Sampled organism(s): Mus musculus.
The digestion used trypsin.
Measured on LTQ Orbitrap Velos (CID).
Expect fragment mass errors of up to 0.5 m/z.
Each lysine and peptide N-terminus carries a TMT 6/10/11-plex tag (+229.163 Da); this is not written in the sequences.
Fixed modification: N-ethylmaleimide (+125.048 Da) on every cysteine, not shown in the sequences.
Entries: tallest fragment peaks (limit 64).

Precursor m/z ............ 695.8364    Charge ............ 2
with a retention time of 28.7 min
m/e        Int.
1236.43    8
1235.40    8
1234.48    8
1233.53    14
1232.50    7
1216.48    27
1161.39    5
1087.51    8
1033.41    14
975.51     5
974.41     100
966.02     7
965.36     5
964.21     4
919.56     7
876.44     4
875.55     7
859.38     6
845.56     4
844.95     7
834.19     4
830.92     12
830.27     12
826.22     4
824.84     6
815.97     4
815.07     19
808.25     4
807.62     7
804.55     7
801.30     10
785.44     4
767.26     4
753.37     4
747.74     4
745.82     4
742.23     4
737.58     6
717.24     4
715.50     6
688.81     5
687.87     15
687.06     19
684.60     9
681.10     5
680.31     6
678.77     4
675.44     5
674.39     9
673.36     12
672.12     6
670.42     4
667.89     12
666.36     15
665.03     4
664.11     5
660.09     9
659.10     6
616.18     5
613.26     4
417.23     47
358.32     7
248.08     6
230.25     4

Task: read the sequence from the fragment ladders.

Precursor m/z 695.8364 at 2+ works out to 1389.658 Da neutral mass.

From the N-terminus, the b series, with one proton (1.007) as its origin:
b1 358.32: +357.31 = Q with the terminal +229.16
b3 673.36: +315.04 = maybe C(+125.05) + S, or E + W; order not shown
b4 859.38: +186.02 = W
b5 974.41: +115.03 = D
b6 1087.51: +113.10 = L/I
b7 1216.48: +128.97 = E
Difference between MH+ less water and the last b ion: 156.17 = R

From these steps alone: Q[315.04 Da]WDLER. Each L may be isoleucine.

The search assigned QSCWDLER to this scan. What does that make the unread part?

315.04 = SC(nem) (calculated 315.089)
Calculated mass 1389.655 Da; observed 1389.658 Da.

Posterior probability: 99%
Fragment matches: b(1) = 358.32, y(3) or a(2) = 417.23, b(3) = 673.36, precursor-18^2 = 687.06, b(4) = 859.38, b(5) = 974.41, b(5) iso1 = 975.51, y(7) = 1033.41, b(6) = 1087.51, b(7) = 1216.48